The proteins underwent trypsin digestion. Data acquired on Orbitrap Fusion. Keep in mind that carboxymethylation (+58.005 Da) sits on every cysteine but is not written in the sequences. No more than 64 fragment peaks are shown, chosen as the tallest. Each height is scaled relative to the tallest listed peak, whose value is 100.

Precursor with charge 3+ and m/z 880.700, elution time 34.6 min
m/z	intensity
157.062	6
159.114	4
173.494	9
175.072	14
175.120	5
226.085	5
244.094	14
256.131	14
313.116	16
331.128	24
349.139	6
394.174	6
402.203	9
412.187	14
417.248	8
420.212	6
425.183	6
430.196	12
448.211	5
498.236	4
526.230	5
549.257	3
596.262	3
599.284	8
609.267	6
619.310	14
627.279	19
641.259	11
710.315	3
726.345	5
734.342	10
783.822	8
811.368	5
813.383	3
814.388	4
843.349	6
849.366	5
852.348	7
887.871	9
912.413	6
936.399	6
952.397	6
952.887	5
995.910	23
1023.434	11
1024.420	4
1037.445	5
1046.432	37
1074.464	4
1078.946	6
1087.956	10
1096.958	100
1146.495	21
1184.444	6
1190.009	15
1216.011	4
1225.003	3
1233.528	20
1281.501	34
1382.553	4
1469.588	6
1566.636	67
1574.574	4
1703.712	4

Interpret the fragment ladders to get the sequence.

The precursor ion (m/z 880.700, charge 3+) has a neutral mass of 2639.078 Da.

The y ladder begins at 19.018 (water plus a proton) and is read from the C-terminus:
y1 175.120: +156.102 = R
y3 417.248: +242.128 = a mass that would fit E + L/I, or K + N
y5 619.310: +202.062 = a mass that would fit A + M, or D + S
y6 734.342: +115.032 = D
y7 849.366: +115.024 = D
y8 936.399: +87.033 = S
y9 1023.434: +87.035 = S
y10 1184.444: +161.010 = C(+58.01)
y11 1281.501: +97.057 = P
y12 1382.553: +101.052 = T
y13 1469.588: +87.035 = S
y14 1566.636: +97.048 = P
y15 1703.712: +137.076 = H
Last y ion to MH+: 936.37 = residues not identified by this step

For the b series, read from the N-terminus and start from a proton (1.007):
b2 175.072: +174.065 = perhaps S + S
b4 349.139: +174.067 = perhaps S + S
b5 448.211: +99.072 = V
b6 549.257: +101.046 = T

Between the cleavages of b 549.257 and y 1703.712, by the precursor mass: 388.12 = residues not identified by this step

What the steps support is {174.065}{174.067}VT{388.12}HPSTPCSSDD{202.062}{242.128}R; they leave the rest open.

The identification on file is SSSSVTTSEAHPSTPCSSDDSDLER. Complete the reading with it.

174.065 Da is SS, whose residues add up to 174.064.
174.067 Da is SS, whose residues add up to 174.064.
388.12 Da is TSEA, whose residues add up to 388.159.
202.062 Da is SD, whose residues add up to 202.059.
242.128 Da is LE, whose residues add up to 242.127.
Whole peptide: calculated 2639.078 Da, measured 2639.078.

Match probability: 0.99
Assignments:
1096.958: y20^2+
1566.636: y14
1046.432: y19^2+
1281.501: y11
331.128: b4-18
995.910: y18^2+
1146.495: y21^2+
1233.528: y23^2+
1190.009: y22^2+
175.072: b2
244.094: b3-18
619.310: y5
430.196: b5-18
641.259: y11^2+
1023.434: y9
1087.956: y20-18^2+
734.342: y6
887.871: y16^2+
417.248: y3
783.822: y14^2+
852.348: y15^2+
952.397: y17^2+
843.349: y15-18^2+
425.183: y7^2+
157.062: b2-18
936.399: y8
420.212: a5
349.139: b4
1184.444: y10
1469.588: y13
175.120: y1
849.366: y7
448.211: b5
1703.712: y15
1382.553: y12
549.257: b6
1225.003: y23-17^2+